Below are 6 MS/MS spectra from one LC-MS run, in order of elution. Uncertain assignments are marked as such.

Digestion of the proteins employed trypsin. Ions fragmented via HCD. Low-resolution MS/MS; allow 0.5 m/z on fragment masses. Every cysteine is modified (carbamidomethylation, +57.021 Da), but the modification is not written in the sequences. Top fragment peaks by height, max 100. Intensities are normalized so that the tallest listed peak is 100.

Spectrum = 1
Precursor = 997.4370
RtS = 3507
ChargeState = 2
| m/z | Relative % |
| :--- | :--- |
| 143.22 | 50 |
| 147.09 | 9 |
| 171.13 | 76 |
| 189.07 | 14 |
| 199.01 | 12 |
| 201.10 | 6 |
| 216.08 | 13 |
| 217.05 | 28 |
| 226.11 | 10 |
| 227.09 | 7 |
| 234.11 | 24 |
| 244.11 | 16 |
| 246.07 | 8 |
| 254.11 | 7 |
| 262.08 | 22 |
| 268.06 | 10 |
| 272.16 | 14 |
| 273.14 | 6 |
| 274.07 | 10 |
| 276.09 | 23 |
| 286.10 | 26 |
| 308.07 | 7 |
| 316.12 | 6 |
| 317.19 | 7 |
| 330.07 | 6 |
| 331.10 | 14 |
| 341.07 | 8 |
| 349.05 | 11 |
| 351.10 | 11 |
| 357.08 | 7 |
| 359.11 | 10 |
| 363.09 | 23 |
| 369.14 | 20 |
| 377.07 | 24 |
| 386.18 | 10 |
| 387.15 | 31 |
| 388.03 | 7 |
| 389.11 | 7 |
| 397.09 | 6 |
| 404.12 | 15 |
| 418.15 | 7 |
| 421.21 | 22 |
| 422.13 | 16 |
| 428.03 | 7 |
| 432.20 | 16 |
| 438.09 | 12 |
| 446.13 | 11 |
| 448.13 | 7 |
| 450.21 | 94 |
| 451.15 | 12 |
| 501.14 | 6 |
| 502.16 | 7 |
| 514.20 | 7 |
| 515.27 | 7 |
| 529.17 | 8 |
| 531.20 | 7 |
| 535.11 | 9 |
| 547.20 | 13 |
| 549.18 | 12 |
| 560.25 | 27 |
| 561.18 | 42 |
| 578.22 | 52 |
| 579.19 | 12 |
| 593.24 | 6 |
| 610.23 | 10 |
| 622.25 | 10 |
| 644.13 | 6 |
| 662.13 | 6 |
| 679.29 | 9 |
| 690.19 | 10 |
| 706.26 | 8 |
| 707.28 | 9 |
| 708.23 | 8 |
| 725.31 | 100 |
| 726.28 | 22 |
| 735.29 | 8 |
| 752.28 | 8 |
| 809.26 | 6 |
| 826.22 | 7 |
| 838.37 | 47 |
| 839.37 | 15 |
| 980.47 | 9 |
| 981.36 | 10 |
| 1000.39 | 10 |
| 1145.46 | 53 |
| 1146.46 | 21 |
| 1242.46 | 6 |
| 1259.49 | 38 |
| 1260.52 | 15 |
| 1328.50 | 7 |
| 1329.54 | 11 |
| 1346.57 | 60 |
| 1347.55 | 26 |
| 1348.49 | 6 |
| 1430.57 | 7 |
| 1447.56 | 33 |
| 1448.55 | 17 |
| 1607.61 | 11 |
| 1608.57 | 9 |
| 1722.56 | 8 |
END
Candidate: AVTDCTSNFCLFQST(fo)SK
Match probability: 40%
Alternatives: AVTDCTSNFCLFQSTS(fo)K, 30%; AVTDCTSNFCLFQS(fo)TSK, 20%
Identified fragments, taking the likeliest candidate: a2 at 143.22 | y1 at 147.09 | b2 at 171.13 | y2-H2O at 216.08 | y2-NH3 at 217.05 | y2 at 234.11 | a3 at 244.11 | b3-H2O at 254.11 | b3 at 272.16 | a4 at 359.11 | y3 at 363.09 | b4-H2O at 369.14 | b4 at 387.15 | b4 M+1 at 388.03 | y4-H2O at 432.20 | y4 at 450.21 | y4 M+1 at 451.15 | b5-H2O at 529.17 | b5 at 547.20 | y5-H2O at 560.25 | y5-NH3 at 561.18 | y5 at 578.22 | y5 M+1 at 579.19 | a7 or y6-H2O at 707.28 | y6 at 725.31 | y6 M+1 at 726.28 | b7 at 735.29 | y7 at 838.37 | y7 M+1 at 839.37 | y8-H2O at 980.47 | y8-NH3 at 981.36 | y9 at 1145.46 | y9 M+1 at 1146.46 | y10-NH3 at 1242.46 | y10 at 1259.49 | y10 M+1 at 1260.52 | y11-H2O at 1328.50 | y11-NH3 at 1329.54 | y11 at 1346.57 | y11 M+1 at 1347.55 | y12-NH3 at 1430.57 | y12 at 1447.56 | y12 M+1 at 1448.55 | y13 at 1607.61 | y13 M+1 at 1608.57 | y14 at 1722.56

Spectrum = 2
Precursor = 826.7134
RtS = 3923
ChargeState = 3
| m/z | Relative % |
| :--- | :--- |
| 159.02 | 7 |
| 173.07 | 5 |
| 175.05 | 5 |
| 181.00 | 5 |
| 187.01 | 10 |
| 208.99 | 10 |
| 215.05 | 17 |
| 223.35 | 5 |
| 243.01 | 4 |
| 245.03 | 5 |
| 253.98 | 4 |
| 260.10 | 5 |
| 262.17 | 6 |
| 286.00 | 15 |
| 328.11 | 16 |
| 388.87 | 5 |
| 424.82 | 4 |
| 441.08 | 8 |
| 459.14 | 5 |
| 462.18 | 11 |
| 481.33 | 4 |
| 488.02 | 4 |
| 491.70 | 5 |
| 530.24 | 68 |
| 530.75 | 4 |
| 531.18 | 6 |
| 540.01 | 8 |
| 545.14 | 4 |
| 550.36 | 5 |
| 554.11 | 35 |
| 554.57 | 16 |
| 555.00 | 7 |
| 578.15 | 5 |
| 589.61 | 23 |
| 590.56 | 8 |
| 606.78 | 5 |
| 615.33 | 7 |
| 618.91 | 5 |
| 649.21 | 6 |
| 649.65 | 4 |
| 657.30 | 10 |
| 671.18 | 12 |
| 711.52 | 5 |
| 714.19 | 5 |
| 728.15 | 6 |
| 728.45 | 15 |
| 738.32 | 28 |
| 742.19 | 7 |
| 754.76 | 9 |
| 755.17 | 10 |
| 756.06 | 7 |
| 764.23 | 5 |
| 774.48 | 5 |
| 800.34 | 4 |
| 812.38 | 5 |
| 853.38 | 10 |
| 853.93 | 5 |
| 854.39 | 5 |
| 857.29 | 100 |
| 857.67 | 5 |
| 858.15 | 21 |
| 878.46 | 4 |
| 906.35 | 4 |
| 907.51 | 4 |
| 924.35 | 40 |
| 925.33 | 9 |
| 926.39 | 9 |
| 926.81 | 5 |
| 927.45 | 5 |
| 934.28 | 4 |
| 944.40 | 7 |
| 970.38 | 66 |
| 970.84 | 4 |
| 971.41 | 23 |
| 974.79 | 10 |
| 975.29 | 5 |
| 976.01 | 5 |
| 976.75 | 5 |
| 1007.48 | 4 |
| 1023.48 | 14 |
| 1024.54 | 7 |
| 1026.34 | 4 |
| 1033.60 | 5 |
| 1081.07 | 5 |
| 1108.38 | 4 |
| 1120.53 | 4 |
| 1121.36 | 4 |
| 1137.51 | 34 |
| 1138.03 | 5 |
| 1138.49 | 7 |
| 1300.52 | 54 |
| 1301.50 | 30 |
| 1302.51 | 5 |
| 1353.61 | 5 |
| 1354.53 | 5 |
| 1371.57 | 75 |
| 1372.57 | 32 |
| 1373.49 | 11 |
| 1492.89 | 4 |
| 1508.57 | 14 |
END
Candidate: M(ox)IATD(-h2o)PDDIHAYNVADFESLSR
Match probability: 65%
Alternatives: M(ox)IAT(-h2o)DPDDIHAYNVADFESLSR, 10%
Identified fragments, taking the likeliest candidate: y1 at 175.05 | y2-NH3 at 245.03 | y2 at 262.17 | y4 at 462.18 | b5 at 530.24 | b10++ at 554.11 | b11++ at 589.61 | b12++ at 671.18 | b13++ at 728.45 | y6 at 738.32 | b7 at 742.19 | y13++ at 755.17 | y7 at 853.38 | b8 at 857.29 | y8-H2O at 906.35 | y8 at 924.35 | y8 M+1 at 925.33 | y16++ at 926.39 | b17++ at 944.40 | b9 at 970.38 | y17++ at 974.79 | y9 at 1023.48 | y9 M+1 at 1024.54 | y10 at 1137.51 | y11 at 1300.52 | y11 M+1 at 1301.50 | y12-H2O at 1353.61 | y12-NH3 at 1354.53 | y12 at 1371.57 | y12 M+1 at 1372.57 | y13 at 1508.57

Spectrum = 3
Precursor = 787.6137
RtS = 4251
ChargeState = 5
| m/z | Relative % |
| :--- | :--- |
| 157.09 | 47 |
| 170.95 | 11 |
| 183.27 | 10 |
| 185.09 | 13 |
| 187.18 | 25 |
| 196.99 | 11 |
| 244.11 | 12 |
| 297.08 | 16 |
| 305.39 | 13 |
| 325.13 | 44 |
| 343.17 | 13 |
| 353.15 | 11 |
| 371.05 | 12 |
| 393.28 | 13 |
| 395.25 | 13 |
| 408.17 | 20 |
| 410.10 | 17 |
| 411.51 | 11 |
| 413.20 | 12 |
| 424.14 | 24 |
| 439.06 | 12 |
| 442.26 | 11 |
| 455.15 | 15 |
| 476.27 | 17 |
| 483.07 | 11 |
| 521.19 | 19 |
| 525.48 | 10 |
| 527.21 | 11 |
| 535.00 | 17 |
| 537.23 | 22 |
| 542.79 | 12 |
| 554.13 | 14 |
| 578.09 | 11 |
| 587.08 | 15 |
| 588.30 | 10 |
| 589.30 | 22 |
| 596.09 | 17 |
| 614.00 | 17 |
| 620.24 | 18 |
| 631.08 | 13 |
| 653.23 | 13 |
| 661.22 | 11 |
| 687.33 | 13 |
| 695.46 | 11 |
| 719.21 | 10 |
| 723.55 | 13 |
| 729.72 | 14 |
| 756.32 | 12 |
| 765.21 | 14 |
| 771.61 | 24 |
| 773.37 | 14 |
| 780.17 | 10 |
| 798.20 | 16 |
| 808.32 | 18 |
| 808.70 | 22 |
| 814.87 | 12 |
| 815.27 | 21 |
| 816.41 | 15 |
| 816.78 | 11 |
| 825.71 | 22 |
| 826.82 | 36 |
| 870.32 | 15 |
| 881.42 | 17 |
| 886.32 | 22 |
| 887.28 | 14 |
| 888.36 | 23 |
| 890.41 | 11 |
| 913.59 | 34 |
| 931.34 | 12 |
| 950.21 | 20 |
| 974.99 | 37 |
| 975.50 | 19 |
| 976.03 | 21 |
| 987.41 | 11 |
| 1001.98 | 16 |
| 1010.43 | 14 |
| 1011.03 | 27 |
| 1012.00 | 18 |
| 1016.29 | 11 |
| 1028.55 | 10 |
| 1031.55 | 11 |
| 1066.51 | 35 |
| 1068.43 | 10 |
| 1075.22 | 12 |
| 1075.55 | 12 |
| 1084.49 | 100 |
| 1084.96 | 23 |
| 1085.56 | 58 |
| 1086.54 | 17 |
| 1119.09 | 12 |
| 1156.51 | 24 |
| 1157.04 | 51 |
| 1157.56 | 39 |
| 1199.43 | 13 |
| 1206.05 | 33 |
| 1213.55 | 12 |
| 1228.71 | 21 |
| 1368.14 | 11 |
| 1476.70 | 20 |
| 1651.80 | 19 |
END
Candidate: AISNNEADAVTLD(-h2o)GGLVYEAGLKPNNLKPVVAEFHGTK
Match probability: 80%
Identified fragments: a2 at 157.09 | b2 at 185.09 | a3 at 244.11 | y7++ at 395.25 | y4-H2O at 424.14 | y4 at 442.26 | y10++ at 542.79 | y5 at 589.30 | b8 at 815.27 | b9 at 886.32 | b9 M+1 at 887.28 | y8 at 888.36 | y18++ at 974.99 | y9 at 987.41 | y19++ or y29-H2O+++ at 1011.03 | b11-H2O at 1068.43 | y20++ at 1075.55 | y10 at 1084.49 | y21++ at 1157.04 | y22++ at 1206.05 | y26++ at 1368.14

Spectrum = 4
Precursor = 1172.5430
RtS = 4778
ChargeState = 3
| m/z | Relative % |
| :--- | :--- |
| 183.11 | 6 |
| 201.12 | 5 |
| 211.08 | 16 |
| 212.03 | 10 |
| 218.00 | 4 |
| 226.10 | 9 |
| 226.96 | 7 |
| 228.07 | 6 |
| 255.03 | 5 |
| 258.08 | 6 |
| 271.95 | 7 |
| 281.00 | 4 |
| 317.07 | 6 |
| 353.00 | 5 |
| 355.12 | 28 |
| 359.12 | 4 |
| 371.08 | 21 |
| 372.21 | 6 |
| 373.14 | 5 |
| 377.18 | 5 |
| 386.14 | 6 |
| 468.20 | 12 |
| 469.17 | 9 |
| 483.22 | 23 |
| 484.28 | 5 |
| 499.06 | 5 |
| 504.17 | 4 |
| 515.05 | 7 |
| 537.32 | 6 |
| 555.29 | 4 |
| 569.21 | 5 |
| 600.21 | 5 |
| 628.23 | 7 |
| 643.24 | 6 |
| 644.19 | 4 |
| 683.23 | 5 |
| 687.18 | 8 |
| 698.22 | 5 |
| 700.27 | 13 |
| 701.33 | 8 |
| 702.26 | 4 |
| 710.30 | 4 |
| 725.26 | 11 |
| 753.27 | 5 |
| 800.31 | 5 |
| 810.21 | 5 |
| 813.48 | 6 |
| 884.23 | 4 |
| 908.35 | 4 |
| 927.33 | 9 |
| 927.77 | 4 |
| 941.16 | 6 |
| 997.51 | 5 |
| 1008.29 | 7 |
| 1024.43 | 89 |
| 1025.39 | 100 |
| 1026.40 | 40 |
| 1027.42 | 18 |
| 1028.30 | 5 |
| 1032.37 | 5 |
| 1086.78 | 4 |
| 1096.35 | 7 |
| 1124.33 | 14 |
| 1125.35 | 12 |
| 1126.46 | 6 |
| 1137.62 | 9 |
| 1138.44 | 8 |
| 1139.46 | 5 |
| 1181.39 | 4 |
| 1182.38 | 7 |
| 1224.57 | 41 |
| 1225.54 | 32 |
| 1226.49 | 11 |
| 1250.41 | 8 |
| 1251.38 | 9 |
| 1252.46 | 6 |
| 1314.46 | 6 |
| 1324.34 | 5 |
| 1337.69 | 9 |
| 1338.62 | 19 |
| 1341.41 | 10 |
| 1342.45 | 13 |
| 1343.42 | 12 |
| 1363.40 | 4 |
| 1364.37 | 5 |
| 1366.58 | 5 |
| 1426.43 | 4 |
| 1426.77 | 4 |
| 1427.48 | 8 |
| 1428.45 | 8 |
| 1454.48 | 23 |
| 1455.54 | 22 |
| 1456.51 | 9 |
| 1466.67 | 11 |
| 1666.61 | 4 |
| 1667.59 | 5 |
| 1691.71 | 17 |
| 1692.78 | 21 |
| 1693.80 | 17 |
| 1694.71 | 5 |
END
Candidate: HQCTCID(-h2o)GAVGCIPLCPQELSLPNLGCPNPR
Match probability: 85%
Identified fragments: y3 at 386.14 | y4 at 483.22 | y4 M+1 at 484.28 | y10++ at 569.21 | y5 at 643.24 | y6-NH3 at 683.23 | b5 at 687.18 | y6 at 700.27 | b6 at 800.31 | y7 at 813.48 | y8 at 927.33 | b9-NH3 at 1008.29 | y9 at 1024.43 | b18++ or b9 at 1025.39 | b10 at 1124.33 | b10 M+1 at 1125.35 | y10 or b20-H2O++ at 1137.62 | b11 at 1181.39 | y11 at 1224.57 | y11 M+1 at 1225.54 | y12 at 1337.69 | b12 at 1341.41 | b13 at 1454.48 | b13 M+1 at 1455.54 | y13 at 1466.67 | y15 at 1691.71 | y15 M+1 at 1692.78

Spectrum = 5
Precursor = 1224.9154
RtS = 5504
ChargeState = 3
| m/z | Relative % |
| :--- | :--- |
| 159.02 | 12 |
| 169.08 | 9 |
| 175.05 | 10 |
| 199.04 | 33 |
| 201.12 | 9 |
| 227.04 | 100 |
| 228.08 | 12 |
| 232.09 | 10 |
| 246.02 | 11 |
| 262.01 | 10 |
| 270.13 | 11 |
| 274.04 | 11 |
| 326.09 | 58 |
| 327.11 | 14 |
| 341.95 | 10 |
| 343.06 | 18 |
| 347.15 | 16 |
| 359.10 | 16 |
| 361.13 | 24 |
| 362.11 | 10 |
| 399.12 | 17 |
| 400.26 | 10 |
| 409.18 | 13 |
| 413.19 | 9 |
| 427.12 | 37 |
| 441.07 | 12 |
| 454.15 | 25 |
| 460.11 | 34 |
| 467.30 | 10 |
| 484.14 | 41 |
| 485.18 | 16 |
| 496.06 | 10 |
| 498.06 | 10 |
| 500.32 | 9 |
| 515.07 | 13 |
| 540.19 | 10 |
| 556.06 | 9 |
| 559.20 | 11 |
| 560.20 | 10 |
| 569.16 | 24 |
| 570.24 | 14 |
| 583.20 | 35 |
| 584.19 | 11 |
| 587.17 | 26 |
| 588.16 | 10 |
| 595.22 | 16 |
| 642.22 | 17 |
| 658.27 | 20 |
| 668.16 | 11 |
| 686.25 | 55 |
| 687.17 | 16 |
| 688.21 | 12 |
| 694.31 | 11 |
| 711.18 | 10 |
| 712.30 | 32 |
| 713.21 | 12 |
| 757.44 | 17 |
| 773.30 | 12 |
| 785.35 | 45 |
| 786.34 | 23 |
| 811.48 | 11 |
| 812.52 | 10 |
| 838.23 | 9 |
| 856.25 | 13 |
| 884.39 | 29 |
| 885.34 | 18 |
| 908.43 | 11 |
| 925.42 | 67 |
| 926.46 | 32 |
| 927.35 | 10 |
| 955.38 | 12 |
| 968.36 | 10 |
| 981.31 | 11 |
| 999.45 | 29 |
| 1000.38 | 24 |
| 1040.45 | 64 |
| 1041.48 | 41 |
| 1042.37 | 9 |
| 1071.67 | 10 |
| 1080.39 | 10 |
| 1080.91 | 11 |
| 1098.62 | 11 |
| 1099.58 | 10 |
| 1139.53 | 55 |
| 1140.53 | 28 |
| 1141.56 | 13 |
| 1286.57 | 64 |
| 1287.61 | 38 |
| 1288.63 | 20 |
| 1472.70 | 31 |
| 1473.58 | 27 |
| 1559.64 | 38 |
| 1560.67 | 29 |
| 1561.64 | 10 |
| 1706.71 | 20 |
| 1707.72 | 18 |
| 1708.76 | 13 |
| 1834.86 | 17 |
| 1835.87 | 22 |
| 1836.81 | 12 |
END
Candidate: PEVTCVVVDVGQDDPEVQFSWFVDNVEVHTAR
Match probability: 99%
Identified fragments: immonium W at 159.02 | y1 at 175.05 | a2 at 199.04 | b2 at 227.04 | y2 at 246.02 | b3 at 326.09 | y3 at 347.15 | a4 at 399.12 | b4-H2O at 409.18 | b4 at 427.12 | y4 at 484.14 | y4 M+1 at 485.18 | a5 at 559.20 | b5-H2O at 569.16 | y5 at 583.20 | y5 M+1 at 584.19 | b5 at 587.17 | b5 M+1 at 588.16 | a6 at 658.27 | b6-H2O at 668.16 | b6 at 686.25 | b6 M+1 at 687.17 | y6-H2O at 694.31 | y6 at 712.30 | y6 M+1 at 713.21 | b7 at 785.35 | b7 M+1 at 786.34 | y7 at 811.48 | b8 at 884.39 | b8 M+1 at 885.34 | y8-NH3 at 908.43 | y8 at 925.42 | y8 M+1 at 926.46 | b9-H2O at 981.31 | b9 at 999.45 | y9 at 1040.45 | y9 M+1 at 1041.48 | y18++ or b10-H2O at 1080.39 | b10 at 1098.62 | y10 at 1139.53 | y10 M+1 at 1140.53 | y11 at 1286.57 | y11 M+1 at 1287.61 | y12 at 1472.70 | y12 M+1 at 1473.58 | y13 at 1559.64 | y13 M+1 at 1560.67 | y14 at 1706.71 | y14 M+1 at 1707.72 | y15 at 1834.86 | y15 M+1 at 1835.87

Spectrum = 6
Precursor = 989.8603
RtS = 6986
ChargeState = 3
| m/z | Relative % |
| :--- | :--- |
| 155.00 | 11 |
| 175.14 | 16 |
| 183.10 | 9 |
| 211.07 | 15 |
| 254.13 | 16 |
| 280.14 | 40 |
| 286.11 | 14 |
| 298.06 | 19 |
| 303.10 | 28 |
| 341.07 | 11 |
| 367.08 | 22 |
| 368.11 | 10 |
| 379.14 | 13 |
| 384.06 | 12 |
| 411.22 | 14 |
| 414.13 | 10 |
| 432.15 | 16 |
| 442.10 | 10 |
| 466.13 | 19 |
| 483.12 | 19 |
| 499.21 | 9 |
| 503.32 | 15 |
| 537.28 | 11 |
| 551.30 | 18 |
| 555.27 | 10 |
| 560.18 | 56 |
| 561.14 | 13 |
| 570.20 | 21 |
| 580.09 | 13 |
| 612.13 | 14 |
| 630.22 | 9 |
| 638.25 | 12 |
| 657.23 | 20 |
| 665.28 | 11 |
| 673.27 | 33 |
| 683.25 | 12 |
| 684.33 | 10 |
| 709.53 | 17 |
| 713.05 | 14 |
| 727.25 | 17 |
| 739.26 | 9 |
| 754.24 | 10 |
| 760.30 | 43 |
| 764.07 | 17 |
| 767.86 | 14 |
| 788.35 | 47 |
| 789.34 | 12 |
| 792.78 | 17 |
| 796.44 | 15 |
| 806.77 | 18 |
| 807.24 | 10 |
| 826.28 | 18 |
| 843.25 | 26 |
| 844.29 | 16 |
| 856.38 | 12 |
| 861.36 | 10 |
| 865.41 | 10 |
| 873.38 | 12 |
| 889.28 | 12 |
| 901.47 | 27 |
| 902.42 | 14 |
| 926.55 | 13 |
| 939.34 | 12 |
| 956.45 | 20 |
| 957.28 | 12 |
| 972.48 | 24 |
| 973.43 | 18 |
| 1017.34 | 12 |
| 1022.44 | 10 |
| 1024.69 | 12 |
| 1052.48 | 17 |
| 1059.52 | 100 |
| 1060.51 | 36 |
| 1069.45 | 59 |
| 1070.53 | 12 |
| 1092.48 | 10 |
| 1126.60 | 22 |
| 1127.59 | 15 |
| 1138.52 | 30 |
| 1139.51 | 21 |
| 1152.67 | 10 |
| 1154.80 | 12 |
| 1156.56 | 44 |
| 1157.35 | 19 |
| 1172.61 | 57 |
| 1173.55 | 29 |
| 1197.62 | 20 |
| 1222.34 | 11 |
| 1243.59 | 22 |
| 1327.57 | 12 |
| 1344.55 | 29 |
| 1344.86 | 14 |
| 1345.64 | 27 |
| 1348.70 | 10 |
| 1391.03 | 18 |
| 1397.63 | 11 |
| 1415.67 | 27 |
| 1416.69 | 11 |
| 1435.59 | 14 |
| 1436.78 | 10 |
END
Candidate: SGESPTANVLLSPLSVATALSALS(fo)LGAEQR
Match probability: 80%
Alternatives: SGESPTANVLLSPLSVATALS(fo)ALSLGAEQR, 10%
Identified fragments, taking the likeliest candidate: y1 at 175.14 | b6++ at 280.14 | y2-NH3 at 286.11 | y2 at 303.10 | y3-H2O at 414.13 | y3 at 432.15 | y4 at 503.32 | y5 at 560.18 | y5 M+1 at 561.14 | b7 at 630.22 | y6 at 673.27 | b8-NH3 or b15++ at 727.25 | y7 at 788.35 | y7 M+1 at 789.34 | b9-NH3 at 826.28 | b9 at 843.25 | b9 M+1 at 844.29 | y8 at 901.47 | y8 M+1 at 902.42 | b10-NH3 at 939.34 | b10 at 956.45 | b10 M+1 at 957.28 | y9 at 972.48 | y9 M+1 at 973.43 | b11-NH3 at 1052.48 | y10 at 1059.52 | y10 M+1 at 1060.51 | b11 at 1069.45 | b11 M+1 at 1070.53 | b12-H2O at 1138.52 | b12 at 1156.56 | y11 at 1172.61 | y11 M+1 at 1173.55 | y12 at 1243.59 | y13-NH3 at 1327.57 | y13 at 1344.55 | y14-H2O or b29++ at 1397.63 | y14 at 1415.67 | y14 M+1 at 1416.69